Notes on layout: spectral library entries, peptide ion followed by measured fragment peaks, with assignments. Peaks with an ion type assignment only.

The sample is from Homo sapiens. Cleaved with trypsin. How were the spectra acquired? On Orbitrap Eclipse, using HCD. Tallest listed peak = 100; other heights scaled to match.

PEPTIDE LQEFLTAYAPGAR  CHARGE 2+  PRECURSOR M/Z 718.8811
{120.081, 9} <imm. F>
{136.075, 16} <imm. Y>
{175.119, 11} <y1>
{225.123, 15} <b2-17>
{226.120, 6} <int APG>
{242.150, 54} <b2>
{258.109, 12} <int QE>
{277.117, 7} <int EF>
{354.165, 5} <b3-17>
{371.192, 30} <b3>
{383.200, 18} <y4-17>
{400.229, 25} <y4>
{405.176, 9} <int QEF>
{471.265, 17} <y5>
{501.238, 4} <b4-17>
{518.261, 12} <b4>
{634.331, 41} <y6>
{705.367, 42} <y7>
{806.414, 100} <y8>
{919.496, 54} <y9>
{1066.569, 40} <y10>
{1177.591, 8} <y11-18>
{1195.608, 62} <y11>
{1306.647, 4} <y12-17>
{1307.644, 4} <y12-17 13C>
Certainty: 99%

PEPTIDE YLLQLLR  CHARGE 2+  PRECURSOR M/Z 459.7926
{136.076, 72} <imm. Y>
{175.119, 11} <y1>
{242.150, 7} <int LQ>
{249.159, 51} <a2>
{277.152, 9} <b2>
{355.234, 9} <int LLQ>
{401.284, 9} <y3>
{529.343, 28} <y4>
{642.428, 100} <y5>
{755.514, 24} <y6>
Certainty: 99%

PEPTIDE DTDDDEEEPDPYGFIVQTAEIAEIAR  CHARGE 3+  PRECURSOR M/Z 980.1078
{120.081, 60} <imm. F>
{175.119, 20} <y1>
{213.087, 11} <int PD>
{217.080, 10} <b2>
{228.134, 10} <int VQ>
{246.157, 9} <y2>
{314.098, 8} <b3-18>
{318.143, 9} <int PYG>
{332.108, 9} <b3>
{359.240, 15} <y3>
{360.102, 8} <int DDE>
{429.130, 8} <b4-18>
{447.133, 14} <b4>
{465.211, 11} <int PYGF>
{488.283, 31} <y4>
{542.290, 14} <y5-17>
{559.319, 56} <y5>
{562.163, 10} <b5>
{578.296, 10} <int PYGFI>
{672.402, 42} <y6>
{673.192, 12} <b6-18>
{677.293, 17} <int PDPYGF>
{691.209, 24} <b6>
{801.445, 61} <y7>
{802.237, 14} <b7-18>
{820.250, 26} <b7>
{872.483, 79} <y8>
{889.461, 15} <y16^2>
{931.284, 17} <b8-18>
{949.285, 34} <b8>
{973.533, 100} <y9>
{995.521, 13} <y18^2>
{1083.575, 20} <y10-18>
{1084.574, 21} <y10-17>
{1101.584, 92} <y10>
{1182.657, 12} <y11-18>
{1200.653, 96} <y11>
{1313.746, 26} <y12>
{1478.513, 18} <b13>
{1517.841, 14} <y14>
{1625.590, 20} <b14>
Certainty: 99%